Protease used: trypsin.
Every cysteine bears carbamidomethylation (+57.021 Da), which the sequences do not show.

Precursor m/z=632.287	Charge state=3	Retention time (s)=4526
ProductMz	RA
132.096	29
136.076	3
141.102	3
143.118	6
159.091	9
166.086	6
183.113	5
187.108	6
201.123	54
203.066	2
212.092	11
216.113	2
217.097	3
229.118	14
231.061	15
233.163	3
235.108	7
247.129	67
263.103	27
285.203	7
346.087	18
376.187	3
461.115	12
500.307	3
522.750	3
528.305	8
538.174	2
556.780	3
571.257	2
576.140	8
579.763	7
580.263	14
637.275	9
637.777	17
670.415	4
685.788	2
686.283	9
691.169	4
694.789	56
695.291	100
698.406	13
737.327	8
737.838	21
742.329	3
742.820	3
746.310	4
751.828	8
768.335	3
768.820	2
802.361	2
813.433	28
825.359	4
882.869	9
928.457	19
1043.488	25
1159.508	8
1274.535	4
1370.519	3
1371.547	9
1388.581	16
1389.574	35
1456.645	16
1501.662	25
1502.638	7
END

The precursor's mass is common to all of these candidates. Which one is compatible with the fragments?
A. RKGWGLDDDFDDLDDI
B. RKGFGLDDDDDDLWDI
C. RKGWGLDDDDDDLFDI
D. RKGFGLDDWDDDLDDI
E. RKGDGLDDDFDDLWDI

Pick C, RKGWGLDDDDDDLFDI. How many b and y ions does each candidate match? 7 for A, 2 for B, 13 for C, 2 for D and 2 for E.

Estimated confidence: almost certain, 99%
Ion assignments:
| m/z | ion |
|---|---|
| 247.129 | y2 |
| 737.327 | y6 |
| 285.203 | b2 |
| 528.305 | b4 |
| 698.406 | b6 |
| 813.433 | b7 |
| 928.457 | b8 |
| 1043.488 | b9 |
| 579.763 | b10++ |
| 637.275 | b11++ |
| 1388.581 | b12 |
| 694.789 | b12++ |
| 1501.662 | b13 |
| 229.118 | y2-H2O |
| 376.187 | y3-H2O |
| 571.257 | b10-NH3++ |
| 1371.547 | b12-NH3 |
| 685.788 | b12-H2O++ |
| 686.283 | b12-NH3++ |
| 742.329 | b13-H2O++ |
| 742.820 | b13-NH3++ |
| 500.307 | a4 |
| 670.415 | a6 |
| 203.066 | internal-DD-CO |
| 231.061 | internal-DD |
| 235.108 | internal-FD-CO |
| 263.103 | internal-FD |
| 346.087 | internal-DDD |
| 461.115 | internal-DDDD |
| 159.091 | imm W |